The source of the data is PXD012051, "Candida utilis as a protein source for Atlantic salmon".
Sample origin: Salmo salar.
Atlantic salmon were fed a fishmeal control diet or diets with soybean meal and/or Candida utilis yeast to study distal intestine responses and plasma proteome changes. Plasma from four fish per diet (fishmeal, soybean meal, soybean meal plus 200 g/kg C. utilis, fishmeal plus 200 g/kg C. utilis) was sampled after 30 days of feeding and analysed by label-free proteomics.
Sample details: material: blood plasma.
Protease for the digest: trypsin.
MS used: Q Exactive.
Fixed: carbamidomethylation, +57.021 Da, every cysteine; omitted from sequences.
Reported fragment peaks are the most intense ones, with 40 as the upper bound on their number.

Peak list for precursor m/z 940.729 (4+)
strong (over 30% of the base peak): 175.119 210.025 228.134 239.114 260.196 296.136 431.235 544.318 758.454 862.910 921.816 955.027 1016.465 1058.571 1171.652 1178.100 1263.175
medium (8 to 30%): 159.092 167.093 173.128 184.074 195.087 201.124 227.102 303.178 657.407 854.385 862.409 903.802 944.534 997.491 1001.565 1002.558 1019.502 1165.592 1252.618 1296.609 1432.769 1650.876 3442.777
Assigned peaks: 175.119 = y1, 303.178 = y2, 431.235 = y3, 544.318 = y4, 657.407 = y5, 758.454 = y6, 944.534 = y7, 1001.565 = y8, 1058.571 = y9, 1171.652 = y10, 1432.769 = y13, 228.134 = b2, 159.092 = imm. W
Possible peptides:
1) INPSASLSSPPLNGVVEVYCDQGGFLGGWTLIQQR [good]
PTMs: only the fixed ones; Formula: C167H259N45O52S; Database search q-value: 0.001; From protein: Fibrinogen alpha chain isoform X1 (fga, A0A1S3SBW9); Position in protein: 511-545; Organism: Salmo salar; Precursor neutral mass: 3758.887 Da